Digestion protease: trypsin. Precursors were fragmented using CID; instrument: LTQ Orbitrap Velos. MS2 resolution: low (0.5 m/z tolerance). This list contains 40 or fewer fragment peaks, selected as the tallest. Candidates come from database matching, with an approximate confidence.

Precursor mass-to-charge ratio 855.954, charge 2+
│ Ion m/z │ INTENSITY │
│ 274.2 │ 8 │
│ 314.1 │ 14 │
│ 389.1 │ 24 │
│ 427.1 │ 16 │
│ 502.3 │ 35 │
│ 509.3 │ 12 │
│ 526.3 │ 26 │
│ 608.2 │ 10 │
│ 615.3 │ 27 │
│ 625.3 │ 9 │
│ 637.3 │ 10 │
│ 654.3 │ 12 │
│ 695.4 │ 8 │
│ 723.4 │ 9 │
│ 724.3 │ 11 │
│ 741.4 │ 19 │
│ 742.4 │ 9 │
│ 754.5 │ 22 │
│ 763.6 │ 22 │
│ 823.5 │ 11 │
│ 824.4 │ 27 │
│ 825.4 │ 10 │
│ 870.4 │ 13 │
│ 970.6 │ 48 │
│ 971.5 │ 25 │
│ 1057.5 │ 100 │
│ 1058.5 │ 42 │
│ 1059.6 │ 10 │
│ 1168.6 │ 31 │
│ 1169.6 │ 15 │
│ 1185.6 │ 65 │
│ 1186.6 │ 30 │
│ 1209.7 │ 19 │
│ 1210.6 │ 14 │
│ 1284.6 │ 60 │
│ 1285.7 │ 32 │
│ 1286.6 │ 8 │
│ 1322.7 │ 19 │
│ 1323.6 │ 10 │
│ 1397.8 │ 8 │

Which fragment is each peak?
389.1: y3 +NQK, 502.3: y4 +L, 615.3: y5 +I, 970.6: y8 +EPE, 1057.5: y9 +S, 1185.6: y10 +Q, 1284.6: y11 +V, 1397.8: y12 +I, 763.6: y13++ +Q, 314.1: b3 +GQQ, 427.1: b4 +I, 526.3: b5 +V, 654.3: b6 +Q, 741.4: b7 +S, 870.4: b8 +E, 1209.7: b11 +PEI, 1322.7: b12 +L, 823.5: y7-H2O, 824.4: y7-NH3, 1168.6: y10-NH3, 754.5: y13-H2O++, 509.3: b5-NH3, 637.3: b6-NH3, 723.4: b7-H2O, 724.3: b7-NH3, 742.4: b7 isotope, 825.4: y7-NH3 isotope, 971.5: y8 isotope, 1058.5: y9 isotope, 1169.6: y10-NH3 isotope, 1186.6: y10 isotope, 1210.6: b11 isotope, 1285.7: y11 isotope, 1323.6: b12 isotope

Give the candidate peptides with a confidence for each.
GQQIVQSEPEILNQK [near certain]

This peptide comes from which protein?
Excinuclease ABC subunit C (uvrC, Q601Y1, Mesomycoplasma hyopneumoniae), residues 157 to 171.

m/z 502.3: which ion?
Peak at m/z 502.3, assigned y4: the last 4 residues (LNQK), charge 1+.